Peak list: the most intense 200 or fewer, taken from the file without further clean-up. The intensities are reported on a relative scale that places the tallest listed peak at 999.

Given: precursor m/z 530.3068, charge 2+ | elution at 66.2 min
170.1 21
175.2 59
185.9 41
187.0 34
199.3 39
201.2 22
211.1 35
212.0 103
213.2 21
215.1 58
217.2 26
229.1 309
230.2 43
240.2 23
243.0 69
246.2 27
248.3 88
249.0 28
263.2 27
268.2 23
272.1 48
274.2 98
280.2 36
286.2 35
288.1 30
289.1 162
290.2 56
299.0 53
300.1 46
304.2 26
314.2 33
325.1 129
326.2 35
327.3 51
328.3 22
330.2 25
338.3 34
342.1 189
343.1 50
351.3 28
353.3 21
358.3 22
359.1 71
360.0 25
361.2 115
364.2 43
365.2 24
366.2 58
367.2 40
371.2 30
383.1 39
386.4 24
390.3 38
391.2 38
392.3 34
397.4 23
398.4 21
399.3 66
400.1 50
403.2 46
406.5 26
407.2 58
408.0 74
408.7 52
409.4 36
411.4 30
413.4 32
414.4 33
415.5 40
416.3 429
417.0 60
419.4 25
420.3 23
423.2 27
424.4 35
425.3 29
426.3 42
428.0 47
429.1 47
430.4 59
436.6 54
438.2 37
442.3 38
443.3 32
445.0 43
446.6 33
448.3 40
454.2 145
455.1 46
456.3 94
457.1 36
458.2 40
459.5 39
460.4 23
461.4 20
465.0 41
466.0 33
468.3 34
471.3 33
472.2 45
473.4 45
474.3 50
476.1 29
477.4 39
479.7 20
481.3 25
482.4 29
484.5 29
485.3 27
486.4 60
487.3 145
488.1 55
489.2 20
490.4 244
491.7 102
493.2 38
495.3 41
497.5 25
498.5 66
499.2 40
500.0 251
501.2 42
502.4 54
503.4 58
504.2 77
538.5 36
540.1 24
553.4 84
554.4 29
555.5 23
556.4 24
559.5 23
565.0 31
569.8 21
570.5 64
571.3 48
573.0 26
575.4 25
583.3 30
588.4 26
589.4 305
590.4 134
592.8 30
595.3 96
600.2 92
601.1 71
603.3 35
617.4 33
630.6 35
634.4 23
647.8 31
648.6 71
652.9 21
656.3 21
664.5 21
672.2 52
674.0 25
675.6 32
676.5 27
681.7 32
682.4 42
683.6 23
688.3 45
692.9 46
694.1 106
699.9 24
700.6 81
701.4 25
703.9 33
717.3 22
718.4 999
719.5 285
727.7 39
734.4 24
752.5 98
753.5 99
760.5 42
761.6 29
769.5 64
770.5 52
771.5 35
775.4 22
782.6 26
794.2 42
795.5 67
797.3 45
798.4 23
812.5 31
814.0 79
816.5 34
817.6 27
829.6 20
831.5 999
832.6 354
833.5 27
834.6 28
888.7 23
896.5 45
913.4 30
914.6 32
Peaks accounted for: 248.3 y2, 361.2 y3, 490.4 y4, 589.4 y5, 718.4 y6, 831.5 y7, 416.3 y7^2+, 229.1 b2, 342.1 b3, 812.5 b7, 212.0 b2-NH3, 325.1 b3-NH3, 454.2 b4-NH3, 553.4 b5-NH3, 455.1 b4-NH3 13C, 554.4 b5-NH3 13C, 590.4 y5 13C, 719.5 y6 13C, 832.6 y7 13C
Rank 1: GK(carb)IEVELTK
Confidence: very likely
Other possibilities: (carb)-GKIEVELTK [long shot]
These differ only in where the modification sits.
PTMs: carbamylation on K2 | Chemical formula: C46H82N12O16 | Calculated mass: 1058.5972 Da | Explained intensity: 40%

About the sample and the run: Species in the dataset: Triticum aestivum and [Pennisetum] glaucum subsp. monodii. The protease used was trypsin. Fragment spectra were generated by CID and measured on LTQ Orbitrap Elite. The fragment scans are low resolution (about ±0.5 m/z).